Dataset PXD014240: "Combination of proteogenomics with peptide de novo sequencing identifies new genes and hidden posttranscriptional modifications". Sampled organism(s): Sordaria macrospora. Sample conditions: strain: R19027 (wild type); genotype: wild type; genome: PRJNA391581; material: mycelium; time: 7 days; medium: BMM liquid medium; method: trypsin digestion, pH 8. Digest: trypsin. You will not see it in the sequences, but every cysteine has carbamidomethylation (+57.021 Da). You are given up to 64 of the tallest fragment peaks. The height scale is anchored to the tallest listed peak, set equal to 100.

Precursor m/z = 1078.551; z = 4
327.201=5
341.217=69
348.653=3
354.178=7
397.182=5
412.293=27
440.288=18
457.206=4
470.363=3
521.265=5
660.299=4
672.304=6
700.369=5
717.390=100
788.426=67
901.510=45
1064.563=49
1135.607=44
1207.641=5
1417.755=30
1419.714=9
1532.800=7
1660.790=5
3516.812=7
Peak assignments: 521.27 (y5+); 717.39 (y7+ +PV); 788.43 (y8+ +A); 901.51 (y9+ +L); 1064.56 (y10+ +Y); 1135.61 (y11+ +A); 1417.76 (y14+ +PNA); 341.22 (b3+ +LLN); 440.29 (b4+ +V); 700.37 (y7-NH3+); 412.29 (a4+); 327.20 (LNV internal); 354.18 (PNAA internal); 397.18 (NPNA internal); 660.30 (PYDNGI internal); 672.30 (PEVMSQ internal)
Proposed sequence: LLNVPYDNGIFLCSKPEVMSQVFQNPNAAYLAPVASTSR (60%)